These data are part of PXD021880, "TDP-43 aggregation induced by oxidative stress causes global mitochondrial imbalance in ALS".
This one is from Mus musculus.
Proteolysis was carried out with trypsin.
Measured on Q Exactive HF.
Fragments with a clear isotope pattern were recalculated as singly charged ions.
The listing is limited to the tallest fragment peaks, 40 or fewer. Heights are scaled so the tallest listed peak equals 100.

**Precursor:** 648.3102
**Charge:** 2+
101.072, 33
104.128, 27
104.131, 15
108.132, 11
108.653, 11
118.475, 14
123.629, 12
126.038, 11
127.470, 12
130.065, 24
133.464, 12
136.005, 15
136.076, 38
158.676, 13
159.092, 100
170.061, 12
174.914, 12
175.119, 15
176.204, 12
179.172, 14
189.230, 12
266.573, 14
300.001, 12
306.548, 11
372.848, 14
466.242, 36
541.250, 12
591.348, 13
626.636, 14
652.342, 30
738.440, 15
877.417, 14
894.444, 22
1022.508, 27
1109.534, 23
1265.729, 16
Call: WSQNQSVYQR
Match confidence: confident, 99%
Calculated mass: 1294.6054 Da; Intensity explained: 48%; Backbone bonds with an ion: 6 of 9; Protein's organism: Mus musculus
Explained peaks: 159.092 [imm W], 136.076 [imm Y], 466.242 [y3], 101.072 [imm Q], 652.342 [y5], 1022.508 [y8], 1109.534 [y9], 894.444 [y7], 175.119 [y1], 877.417 [y7-NH3]